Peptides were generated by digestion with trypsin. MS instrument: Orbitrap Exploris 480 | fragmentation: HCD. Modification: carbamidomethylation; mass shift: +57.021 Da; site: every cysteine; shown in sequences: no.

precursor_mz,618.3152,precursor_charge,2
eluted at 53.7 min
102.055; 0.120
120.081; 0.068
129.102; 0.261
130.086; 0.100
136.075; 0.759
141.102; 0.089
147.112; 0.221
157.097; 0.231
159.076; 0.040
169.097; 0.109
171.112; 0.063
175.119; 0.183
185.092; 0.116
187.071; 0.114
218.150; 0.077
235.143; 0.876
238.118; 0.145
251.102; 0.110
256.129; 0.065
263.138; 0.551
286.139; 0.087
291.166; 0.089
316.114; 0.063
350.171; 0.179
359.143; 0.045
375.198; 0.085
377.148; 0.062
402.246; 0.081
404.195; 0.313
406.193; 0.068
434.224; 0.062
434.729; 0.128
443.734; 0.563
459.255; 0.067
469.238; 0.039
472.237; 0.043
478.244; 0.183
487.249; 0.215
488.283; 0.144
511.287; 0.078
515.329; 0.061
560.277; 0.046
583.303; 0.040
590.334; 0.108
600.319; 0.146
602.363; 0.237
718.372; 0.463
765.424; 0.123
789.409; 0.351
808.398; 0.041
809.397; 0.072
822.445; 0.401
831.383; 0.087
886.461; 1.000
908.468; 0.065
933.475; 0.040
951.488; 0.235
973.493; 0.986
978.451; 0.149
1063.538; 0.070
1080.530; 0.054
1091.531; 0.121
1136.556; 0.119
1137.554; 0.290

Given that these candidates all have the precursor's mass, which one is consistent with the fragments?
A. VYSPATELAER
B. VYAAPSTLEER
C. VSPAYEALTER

Candidate A. b and y ions matched: 12 for A, 5 for B and 3 for C.

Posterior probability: 99%
Marked peaks:
175.119	y1
375.198	y3
488.283	y4
718.372	y6
789.409	y7
886.461	y8
443.734	y8^2
973.493	y9
487.249	y9^2
1136.556	y10
263.138	b2
350.171	b3
434.729	y8-H2O^2
478.244	y9-H2O^2
235.143	a2
141.102	int(PA-CO)
157.097	int(SP-CO)
169.097	int(PA)
185.092	int(SP)
238.118	int(SPA-H2O)
251.102	int(YS)
256.129	int(SPA)
583.303	int(PATELA)
102.055	immonium E
136.075	immonium Y